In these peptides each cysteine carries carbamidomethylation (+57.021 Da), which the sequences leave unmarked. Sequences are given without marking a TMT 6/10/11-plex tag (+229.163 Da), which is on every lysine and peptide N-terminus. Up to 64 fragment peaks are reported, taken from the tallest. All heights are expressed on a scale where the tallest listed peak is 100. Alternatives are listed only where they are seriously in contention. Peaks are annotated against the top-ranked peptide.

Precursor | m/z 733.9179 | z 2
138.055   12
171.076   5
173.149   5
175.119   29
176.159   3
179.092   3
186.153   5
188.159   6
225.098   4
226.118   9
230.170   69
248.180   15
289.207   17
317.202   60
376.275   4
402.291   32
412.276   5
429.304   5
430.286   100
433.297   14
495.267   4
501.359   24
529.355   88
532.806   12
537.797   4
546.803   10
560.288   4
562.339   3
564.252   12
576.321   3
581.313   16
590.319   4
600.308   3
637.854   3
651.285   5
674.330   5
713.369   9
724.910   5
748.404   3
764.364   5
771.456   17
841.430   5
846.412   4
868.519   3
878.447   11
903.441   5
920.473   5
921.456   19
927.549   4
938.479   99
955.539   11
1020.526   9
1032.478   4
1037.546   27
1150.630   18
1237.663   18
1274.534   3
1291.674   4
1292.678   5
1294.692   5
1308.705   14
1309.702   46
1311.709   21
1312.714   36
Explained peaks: y1 at 175.119; y7 at 713.369; y8 at 841.430; y9 at 938.479; y10 at 1037.546; y11 at 1150.630; b1 at 317.202; b2 at 430.286; b3 at 529.355; b8 at 955.539; b9++ at 546.803; b10++ at 590.319; y4-NH3 at 495.267; y5-H2O at 581.313; y9-H2O at 920.473; y9-NH3 at 921.456; y10-NH3 at 1020.526; b2-H2O at 412.276; b9-H2O++ at 537.797; b11-H2O++ at 637.854; a1 at 289.207; a2 at 402.291; a3 at 501.359; a8 at 927.549; parent-H2O++ at 724.910; int. SH at 225.098; int. PQ at 226.118; int. PQGGSH at 564.252; intact tag at 230.170
Proposed sequence: SIVPQGGSHSLR (confidence 99%)
Mods: only the fixed ones
Chemical formula: C60[13C]4H108N19[15N]O19
Theoretical neutral mass: 1465.8204 Da
Error: +0.6 ppm
Intensity explained: 69%
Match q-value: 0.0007
Organism: Homo sapiens
Residues the ladder does not order: G6-S8

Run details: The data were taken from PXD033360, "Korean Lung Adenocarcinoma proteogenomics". Sample source (organism): Homo sapiens. Conditions of this sample: material: lung tissue; clinical group: never-smoker lung adenocarcinoma without EGFR or ALK alteration; extract: tryptic peptides, high-pH reversed-phase fraction, global proteome; fraction: 1. Proteolysis: trypsin. The mass spectrometer used was Q Exactive, with HCD as the fragmentation method.